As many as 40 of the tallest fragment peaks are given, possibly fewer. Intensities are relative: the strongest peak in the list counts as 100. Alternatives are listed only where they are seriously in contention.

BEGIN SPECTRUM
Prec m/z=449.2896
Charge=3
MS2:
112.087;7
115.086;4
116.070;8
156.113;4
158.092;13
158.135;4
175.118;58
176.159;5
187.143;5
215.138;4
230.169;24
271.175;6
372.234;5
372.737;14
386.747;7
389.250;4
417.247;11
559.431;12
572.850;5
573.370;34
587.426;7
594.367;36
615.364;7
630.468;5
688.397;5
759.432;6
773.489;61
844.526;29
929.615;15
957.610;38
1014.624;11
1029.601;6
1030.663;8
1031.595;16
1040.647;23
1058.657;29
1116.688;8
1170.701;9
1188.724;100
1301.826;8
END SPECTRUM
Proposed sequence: [TMT6plex]-K[TMT6plex]ADALTLR, probability 99%
Formula: C54[13C]8H110N14[15N]2O16; Theoretical neutral mass: 1344.8495 Da; Error: -1.9 ppm; Matched intensity: 59%; Neutral mass: 1344.847 Da
Assignments:
- immonium R-NH3, 112.087
- y1-NH3, 158.092
- y1, 175.118
- internal LT-CO, 187.143
- internal LT, 215.138
- tag ion, 230.169
- y2-NH3, 271.175
- y3, 389.250
- a1, 559.431
- y5, 573.370
- b1, 587.426
- a2, 630.468
- y6, 688.397
- y7, 759.432
- b3, 773.489
- b4, 844.526
- a5, 929.615
- b5, 957.610
- a6, 1030.663
- b6-H2O, 1040.647
- b6, 1058.657

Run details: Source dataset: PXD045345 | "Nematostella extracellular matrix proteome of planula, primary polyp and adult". Source species: Nematostella vectensis. Recorded for this sample: material: decellularized mesoglea (extracellular matrix). Protease for the digest: trypsin. MS used: Q Exactive.